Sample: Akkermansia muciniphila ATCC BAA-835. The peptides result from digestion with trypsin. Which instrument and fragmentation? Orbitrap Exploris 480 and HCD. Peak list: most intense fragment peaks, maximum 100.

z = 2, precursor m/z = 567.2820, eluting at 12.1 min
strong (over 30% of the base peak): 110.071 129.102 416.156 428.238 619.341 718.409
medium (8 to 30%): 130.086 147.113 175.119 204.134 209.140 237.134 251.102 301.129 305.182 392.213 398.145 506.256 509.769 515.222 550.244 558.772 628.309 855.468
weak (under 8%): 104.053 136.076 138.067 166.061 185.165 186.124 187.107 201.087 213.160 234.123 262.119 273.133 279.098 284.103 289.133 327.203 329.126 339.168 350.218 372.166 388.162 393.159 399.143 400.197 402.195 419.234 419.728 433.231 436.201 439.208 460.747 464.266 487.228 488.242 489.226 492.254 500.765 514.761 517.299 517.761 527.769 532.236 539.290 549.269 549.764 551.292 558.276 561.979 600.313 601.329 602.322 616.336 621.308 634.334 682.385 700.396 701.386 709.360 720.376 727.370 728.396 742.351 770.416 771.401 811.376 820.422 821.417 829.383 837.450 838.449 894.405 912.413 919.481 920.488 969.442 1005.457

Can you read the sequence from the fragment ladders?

The precursor has m/z 567.2820 and charge 2+, which gives a neutral mass of 1132.549 Da.

Start at 19.018 (water plus a proton) and follow the y series from the C-terminus:
y1 147.113: +128.095 = K
y2 204.134: +57.021 = G
y3 305.182: +101.048 = T
y4 392.213: +87.031 = S
y5 506.256: +114.043 = N
y6 619.341: +113.085 = L/I
y7 718.409: +99.068 = V
y8 855.468: +137.059 = H
From the final y ion to the whole peptide (MH+): 278.09 = a gap that may be D + Y, or M + M(+15.99) (this step gives no order)

b ladder as read from the N-terminus, with a proton (1.007) as the base:
b2 279.098: +278.091 = a gap that may be D + Y, or F + M, or M + M(+15.99) (this step gives no order)
b3 416.156: +137.058 = H
b4 515.222: +99.066 = V
b5 628.309: +113.087 = L/I
b6 742.351: +114.042 = N
b7 829.383: +87.032 = S
Between the last b ion and the whole peptide (MH+ - H2O): 286.16 = a gap (residues unknown)

These steps get as far as <278.091>HVLNSTGK, leaving the gaps open. Each L may be isoleucine.

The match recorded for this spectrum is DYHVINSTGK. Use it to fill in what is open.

DY weighs 278.090, for the gap of 278.091.
The peptide's calculated mass is 1132.551 Da.

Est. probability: 99%
Fragment assignments: 428.238 = y8++ | 416.156 = b3+ | 718.409 = y7+ | 619.341 = y6+ | 110.071 = immonium H | 129.102 = y1-H2O+ | 515.222 = b4+ | 251.102 = a2+ | 506.256 = y5+ | 204.134 = y2+ | 855.468 = y8+ | 509.769 = y9++ | 398.145 = b3-H2O+ | 237.134 = internal-HV | 147.113 = y1+ | 628.309 = b5+ | 392.213 = y4+ | 301.129 = internal-YH | 209.140 = internal-HV-CO | 305.182 = y3+ | 558.772 = prec-NH3++ | 130.086 = y1-NH3+ | 742.351 = b6+ | 186.124 = y2-H2O+ | 558.276 = prec-H2O++ | 213.160 = internal-VI | 185.165 = internal-VI-CO | 136.076 = immonium Y | 487.228 = a4+ | 419.234 = y8-H2O++ | 829.383 = b7+ | 400.197 = internal-YHV | 601.329 = y6-H2O+ | 811.376 = b7-H2O+ | 700.396 = y7-H2O+ | 489.226 = y5-NH3+ | 701.386 = y7-NH3+ | 912.413 = b8-H2O+ | 350.218 = internal-HVI | 488.242 = y5-H2O+ | 273.133 = internal-YH-CO | 327.203 = internal-VIN | 969.442 = b9-H2O+ | 500.765 = y9-H2O++ | 388.162 = a3+ | 419.728 = y8-NH3++ | 838.449 = y8-NH3+ | 600.313 = a5+ | 837.450 = y8-H2O+ | 187.107 = y2-NH3+ | 279.098 = b2+